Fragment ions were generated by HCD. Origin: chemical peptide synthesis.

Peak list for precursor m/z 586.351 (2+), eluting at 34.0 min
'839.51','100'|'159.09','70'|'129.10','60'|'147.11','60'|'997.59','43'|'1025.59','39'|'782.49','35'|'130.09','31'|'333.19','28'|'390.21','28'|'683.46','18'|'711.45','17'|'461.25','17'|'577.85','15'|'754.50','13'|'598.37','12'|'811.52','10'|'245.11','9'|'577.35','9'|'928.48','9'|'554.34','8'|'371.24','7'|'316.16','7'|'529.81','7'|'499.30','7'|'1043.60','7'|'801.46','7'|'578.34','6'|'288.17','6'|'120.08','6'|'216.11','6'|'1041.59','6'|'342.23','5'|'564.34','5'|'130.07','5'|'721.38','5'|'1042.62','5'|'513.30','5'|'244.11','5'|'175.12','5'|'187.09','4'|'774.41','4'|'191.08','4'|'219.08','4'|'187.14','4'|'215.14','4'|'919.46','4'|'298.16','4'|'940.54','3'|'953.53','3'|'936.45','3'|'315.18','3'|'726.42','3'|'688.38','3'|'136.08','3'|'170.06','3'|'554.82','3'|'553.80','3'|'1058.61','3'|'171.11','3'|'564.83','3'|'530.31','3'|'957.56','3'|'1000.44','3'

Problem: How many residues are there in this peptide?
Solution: Number of residues: 10.

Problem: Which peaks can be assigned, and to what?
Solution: y1-H2O 129.10; y1-NH3 130.09; y1 147.11; imm(W) 159.09; a2 187.14; b2 215.14; internal GW-CO 216.11; internal GW 244.11; y2-H2O 315.18; y2-NH3 316.16; y2 333.19; b3 371.24; y3 390.21; y4 461.25; b9^2 513.30; y9^2 529.81; b5 598.37; a6 683.46; y6 688.38; b6 711.45; a7 754.50; b7 782.49; y7 801.46; a8 811.52; b8 839.51; y8-NH3 940.54; y8 957.56; a9 997.59; b9 1025.59; y9-NH3 1041.59; y9 1058.61

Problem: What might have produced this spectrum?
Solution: ITRINIAGWK - 99%

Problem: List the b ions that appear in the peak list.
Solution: b2, b3, b5, b6, b7, b8 and b9.